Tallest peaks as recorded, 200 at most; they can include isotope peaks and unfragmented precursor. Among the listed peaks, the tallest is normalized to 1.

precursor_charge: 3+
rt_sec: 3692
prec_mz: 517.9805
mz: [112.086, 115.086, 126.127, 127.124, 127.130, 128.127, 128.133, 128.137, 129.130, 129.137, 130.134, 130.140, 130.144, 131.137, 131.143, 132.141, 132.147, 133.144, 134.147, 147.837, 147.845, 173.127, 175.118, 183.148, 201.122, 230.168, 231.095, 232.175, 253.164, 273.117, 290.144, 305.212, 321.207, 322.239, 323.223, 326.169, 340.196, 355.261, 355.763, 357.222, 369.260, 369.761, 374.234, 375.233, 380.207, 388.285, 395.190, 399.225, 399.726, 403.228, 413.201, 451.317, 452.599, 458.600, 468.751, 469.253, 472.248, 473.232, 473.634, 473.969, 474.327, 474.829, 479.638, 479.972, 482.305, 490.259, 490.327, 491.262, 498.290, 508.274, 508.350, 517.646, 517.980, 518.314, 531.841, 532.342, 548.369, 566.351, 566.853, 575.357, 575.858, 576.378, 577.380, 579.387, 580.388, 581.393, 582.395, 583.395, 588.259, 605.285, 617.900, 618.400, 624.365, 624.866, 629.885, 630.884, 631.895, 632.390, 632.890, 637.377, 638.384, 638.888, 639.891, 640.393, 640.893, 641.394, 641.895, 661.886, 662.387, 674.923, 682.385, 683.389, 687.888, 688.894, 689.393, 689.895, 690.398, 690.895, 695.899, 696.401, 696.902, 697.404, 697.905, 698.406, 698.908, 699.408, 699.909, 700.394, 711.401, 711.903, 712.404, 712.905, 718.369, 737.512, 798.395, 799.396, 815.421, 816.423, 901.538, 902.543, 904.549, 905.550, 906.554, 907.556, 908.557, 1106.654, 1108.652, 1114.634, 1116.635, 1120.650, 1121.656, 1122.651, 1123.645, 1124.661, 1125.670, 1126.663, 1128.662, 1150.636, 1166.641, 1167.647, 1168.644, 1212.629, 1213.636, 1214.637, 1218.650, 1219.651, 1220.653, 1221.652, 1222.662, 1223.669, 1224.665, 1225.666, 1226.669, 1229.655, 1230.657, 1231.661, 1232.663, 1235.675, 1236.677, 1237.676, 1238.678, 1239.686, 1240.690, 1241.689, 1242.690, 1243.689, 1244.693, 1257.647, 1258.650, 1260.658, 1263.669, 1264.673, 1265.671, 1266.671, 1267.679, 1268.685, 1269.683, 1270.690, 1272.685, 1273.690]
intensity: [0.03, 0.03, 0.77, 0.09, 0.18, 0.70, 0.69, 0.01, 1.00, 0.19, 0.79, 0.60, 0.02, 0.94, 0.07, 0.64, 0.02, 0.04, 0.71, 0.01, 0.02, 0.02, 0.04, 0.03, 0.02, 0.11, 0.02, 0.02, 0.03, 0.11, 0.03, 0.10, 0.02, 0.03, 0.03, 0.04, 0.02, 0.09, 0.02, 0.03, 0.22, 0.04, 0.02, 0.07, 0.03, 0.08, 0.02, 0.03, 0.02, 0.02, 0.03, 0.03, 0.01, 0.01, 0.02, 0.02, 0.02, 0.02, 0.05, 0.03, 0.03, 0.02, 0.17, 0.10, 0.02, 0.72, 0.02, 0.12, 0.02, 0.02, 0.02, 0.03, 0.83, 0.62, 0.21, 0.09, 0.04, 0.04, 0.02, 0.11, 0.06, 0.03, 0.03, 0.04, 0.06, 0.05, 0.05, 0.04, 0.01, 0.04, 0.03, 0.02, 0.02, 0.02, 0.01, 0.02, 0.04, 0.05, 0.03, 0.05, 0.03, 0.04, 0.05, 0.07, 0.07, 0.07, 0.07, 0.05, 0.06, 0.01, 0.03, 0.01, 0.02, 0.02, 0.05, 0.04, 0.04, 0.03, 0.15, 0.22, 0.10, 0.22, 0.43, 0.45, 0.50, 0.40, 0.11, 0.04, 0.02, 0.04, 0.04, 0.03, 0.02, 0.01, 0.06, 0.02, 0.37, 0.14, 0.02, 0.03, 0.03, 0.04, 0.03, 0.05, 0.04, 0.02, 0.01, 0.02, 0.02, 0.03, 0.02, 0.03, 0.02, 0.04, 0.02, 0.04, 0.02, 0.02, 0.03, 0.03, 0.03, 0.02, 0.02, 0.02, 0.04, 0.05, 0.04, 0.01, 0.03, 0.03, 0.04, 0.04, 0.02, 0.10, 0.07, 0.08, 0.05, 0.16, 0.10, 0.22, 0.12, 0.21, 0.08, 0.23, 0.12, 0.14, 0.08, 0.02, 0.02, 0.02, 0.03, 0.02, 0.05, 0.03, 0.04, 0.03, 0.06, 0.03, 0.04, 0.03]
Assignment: [TMTpro]-K[TMTpro]PIDSLRD
Estimated probability: 0.98
Modifications: a TMTpro tag on the N-terminus and a TMTpro tag on K1
Elemental formula: C56[13C]14H120N14[15N]4O20
Precursor mass error: -5.2 ppm
Intensity explained: 58%
Measured neutral mass: 1550.920 Da
Specificity: one end was not made by the enzyme
Fragment ions: tag reporter (129.130) | tag reporter (131.137) | p+++ (517.980) | tag reporter (130.134) | tag reporter (126.127) | y(4)+ (490.259) | tag reporter (134.147) | tag reporter (128.127) | tag reporter (128.133) | tag reporter (132.141) | p+++ M+1 (518.314) | tag reporter (130.140) | y(7)+ (815.421) | b(1)++ (369.260) | b(4)++ (531.841) | tag reporter (129.137) | tag reporter (127.130) | y(7)+ M+1 (816.423) | y(4)+ M+1 (491.262) | b(5)++ (575.357) | y(2)-NH3+ (273.117) | intact tag (305.212) | b(4)++ M+1 (532.342) | tag reporter (127.124) | tag reporter (131.143) | y(7)-NH3+ (798.395) | b(5)++ M+1 (575.858) | y(5)+ (605.285) | b(6)++ (631.895) | tag reporter (133.144) | int. PID (326.169) | b(5)-H2O++ (566.351) | b(1)++ M+1 (369.761) | int. SLR (357.222) | y(2)+ (290.144) | int. PIDSLR (682.385) | immonium R-NH3 (112.086) | b(3)++ (474.327) | int. PIDS (413.201) | y(4)-H2O+ (472.248) | y(3)+ (403.228) | b(3)++ M+1 (474.829) | y(6)+ (718.369) | b(5)-H2O++ M+1 (566.853) | tag reporter (132.147) | y(4)-NH3+ (473.232) | tag reporter (130.144) | y(7)-NH3+ M+1 (799.396) | y(5)-NH3+ (588.259) | b(1)+ (737.512) | int. PIDSLR M+1 (683.389) | tag reporter (128.137)

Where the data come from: Sample conditions: fraction: 7. Digestion protease: trypsin. The spectra were recorded with HCD fragmentation.